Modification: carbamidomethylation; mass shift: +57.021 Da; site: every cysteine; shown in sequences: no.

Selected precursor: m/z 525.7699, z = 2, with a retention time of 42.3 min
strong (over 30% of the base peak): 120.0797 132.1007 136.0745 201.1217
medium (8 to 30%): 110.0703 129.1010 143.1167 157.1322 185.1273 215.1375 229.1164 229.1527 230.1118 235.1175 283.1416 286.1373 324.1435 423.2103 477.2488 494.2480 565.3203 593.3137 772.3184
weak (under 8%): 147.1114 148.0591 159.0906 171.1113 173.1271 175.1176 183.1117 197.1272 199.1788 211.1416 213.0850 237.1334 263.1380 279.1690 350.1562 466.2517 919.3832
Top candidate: DLGIWHVPN
Conf.: less likely, 25%
Precursor neutral mass: 1049.525 Da
Peak annotations: 110.0703: imm H, 159.0906: imm W, 201.1217: a2, 213.0850: y2-NH3, 229.1164: b2, 230.1118: y2, 286.1373: b3, 494.2480: internal GIWH

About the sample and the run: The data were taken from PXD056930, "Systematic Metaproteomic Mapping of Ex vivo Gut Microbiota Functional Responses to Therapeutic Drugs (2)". Conditions of this sample: organism: human gut metagenome; material: feces (ex vivo cultured gut microbiota). Protein digestion was performed with trypsin. The mass spectrometer used was Orbitrap Exploris 480, with HCD as the fragmentation method.